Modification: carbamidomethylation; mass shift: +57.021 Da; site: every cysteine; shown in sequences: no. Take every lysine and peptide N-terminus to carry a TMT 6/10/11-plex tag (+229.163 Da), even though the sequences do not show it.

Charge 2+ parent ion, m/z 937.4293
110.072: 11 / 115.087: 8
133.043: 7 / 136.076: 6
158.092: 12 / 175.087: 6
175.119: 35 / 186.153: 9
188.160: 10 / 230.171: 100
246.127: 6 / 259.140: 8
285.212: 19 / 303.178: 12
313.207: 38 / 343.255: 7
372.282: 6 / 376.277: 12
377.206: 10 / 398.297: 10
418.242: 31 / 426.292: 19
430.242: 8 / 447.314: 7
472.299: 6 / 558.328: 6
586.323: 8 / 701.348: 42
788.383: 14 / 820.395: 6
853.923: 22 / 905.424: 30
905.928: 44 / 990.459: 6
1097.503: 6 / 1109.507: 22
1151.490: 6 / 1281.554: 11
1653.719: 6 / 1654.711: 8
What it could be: {"M[Oxidation]LCDSW[Oxidation]CIEAATR": 0.40}
Observed mass: 1872.844 Da
Interpreted peaks:
110.072: 11 [?] / 115.087: 8 [?]
133.043: 7 [imm(C(cam))] / 136.076: 6 [?]
158.092: 12 [y1-NH3] / 175.087: 6 [?]
175.119: 35 [y1] / 186.153: 9 [?]
188.160: 10 [?] / 230.171: 100 [cleaved tag]
246.127: 6 [?] / 259.140: 8 [y2-NH3]
285.212: 19 [?] / 303.178: 12 [?]
313.207: 38 [?] / 343.255: 7 [?]
372.282: 6 [?] / 376.277: 12 [?]
377.206: 10 [b1] / 398.297: 10 [?]
418.242: 31 [y4] / 426.292: 19 [b2-CH4SO]
430.242: 8 [?] / 447.314: 7 [?]
472.299: 6 [?] / 558.328: 6 [?]
586.323: 8 [b3-CH4SO] / 701.348: 42 [b4-CH4SO]
788.383: 14 [b5-CH4SO] / 820.395: 6 [y7]
853.923: 22 [?] / 905.424: 30 [p-CH4SO++]
905.928: 44 [p-CH4SO++ M+1] / 990.459: 6 [b6-CH4SO]
1097.503: 6 [?] / 1109.507: 22 [y9]
1151.490: 6 [?] / 1281.554: 11 [?]
1653.719: 6 [?] / 1654.711: 8 [?]

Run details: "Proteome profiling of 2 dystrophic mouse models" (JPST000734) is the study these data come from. This one is from Mus musculus. Sample details: strain: C57BL/6 background; material: tibialis anterior muscle; health: mixed: healthy and Duchenne muscular dystrophy models; multiplexed genotypes: wild type, mdx, mdx52 (3 mice each); fraction: IEF fraction 37. The protease here was trypsin. Run on Q Exactive, fragmented with HCD.